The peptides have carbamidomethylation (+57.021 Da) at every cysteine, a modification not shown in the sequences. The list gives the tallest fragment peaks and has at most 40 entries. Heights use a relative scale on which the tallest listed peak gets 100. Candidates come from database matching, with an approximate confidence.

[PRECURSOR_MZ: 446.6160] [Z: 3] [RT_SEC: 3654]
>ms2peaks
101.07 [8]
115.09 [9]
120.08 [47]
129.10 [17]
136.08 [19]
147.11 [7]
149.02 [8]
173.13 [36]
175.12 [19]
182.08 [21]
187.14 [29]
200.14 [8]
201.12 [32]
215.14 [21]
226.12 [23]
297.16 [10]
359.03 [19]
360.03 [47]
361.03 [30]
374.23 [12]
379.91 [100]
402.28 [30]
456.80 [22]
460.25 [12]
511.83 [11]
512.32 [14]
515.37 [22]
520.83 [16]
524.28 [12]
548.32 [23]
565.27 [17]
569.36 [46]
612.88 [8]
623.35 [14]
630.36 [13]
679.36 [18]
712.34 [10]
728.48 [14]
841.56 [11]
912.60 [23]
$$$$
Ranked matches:
#1 LSPQALNVIVKR [0.99]
Modified residues: none
Molecular formula: C60H108N18O16
Monoisotopic mass: 1336.8191 Da
Mass error: +5.3 ppm
Backbone bonds with an ion: 9 of 11
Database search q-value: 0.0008
Stretches of unproven order: N7-V8, V10-K11
Fragment annotation: 101.07 = Imm-Q; 173.13 = a2; 175.12 = y1; 201.12 = b2; 297.16 = PQA internal; 379.91 = y10+++; 402.28 = y3; 456.80 = y8++; 512.32 = y9-NH3++; 515.37 = y4; 520.83 = y9++; 524.28 = PQALN internal; 569.36 = y10++; 612.88 = y11++; 623.35 = PQALNV internal; 728.48 = y6; 841.56 = y7; 912.60 = y8

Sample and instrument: The digest was prepared with trypsin. Note that the data were acquired on Q Exactive with HCD fragmentation.